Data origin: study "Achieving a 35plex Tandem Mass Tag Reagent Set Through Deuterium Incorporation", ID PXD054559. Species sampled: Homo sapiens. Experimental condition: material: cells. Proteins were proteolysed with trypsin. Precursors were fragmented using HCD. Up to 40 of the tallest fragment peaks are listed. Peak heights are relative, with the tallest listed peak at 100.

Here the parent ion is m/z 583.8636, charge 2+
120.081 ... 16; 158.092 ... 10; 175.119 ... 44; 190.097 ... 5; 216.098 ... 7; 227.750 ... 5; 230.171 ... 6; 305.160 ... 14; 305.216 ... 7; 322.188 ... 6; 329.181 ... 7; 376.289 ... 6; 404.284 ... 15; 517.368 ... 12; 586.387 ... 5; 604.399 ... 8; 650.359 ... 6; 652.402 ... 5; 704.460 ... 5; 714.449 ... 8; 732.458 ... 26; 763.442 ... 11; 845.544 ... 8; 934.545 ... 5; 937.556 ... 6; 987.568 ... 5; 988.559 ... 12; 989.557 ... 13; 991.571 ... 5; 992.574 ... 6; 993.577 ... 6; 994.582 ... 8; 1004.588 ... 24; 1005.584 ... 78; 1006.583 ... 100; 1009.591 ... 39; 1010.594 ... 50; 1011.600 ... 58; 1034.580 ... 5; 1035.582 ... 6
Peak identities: 175.119 (y1), 322.188 (y2), 650.359 (y5), 763.442 (y6), 404.284 (b1), 517.368 (b2), 604.399 (b3), 732.458 (b4), 845.544 (b5), 158.092 (y1-17), 305.160 (y2-17), 586.387 (b3-18), 714.449 (b4-18), 376.289 (a1), 704.460 (a4), 329.181 (int. LSQ), 120.081 (imm F), 305.216 (intact tag)
Best hit: (+304.21)-VLSQIFR
P(correct): 99%
Could also be: none close
PTMs: a TMTpro tag on the N-terminus; Elemental formula: C48[13C]7H92N12[15N]2O13; Monoisotopic mass: 1165.7144 Da; From protein: ATPase family gene 2 protein homolog B (AFG2B, Q9BVQ7); Location: 545-551; Neutral mass: 1165.713 Da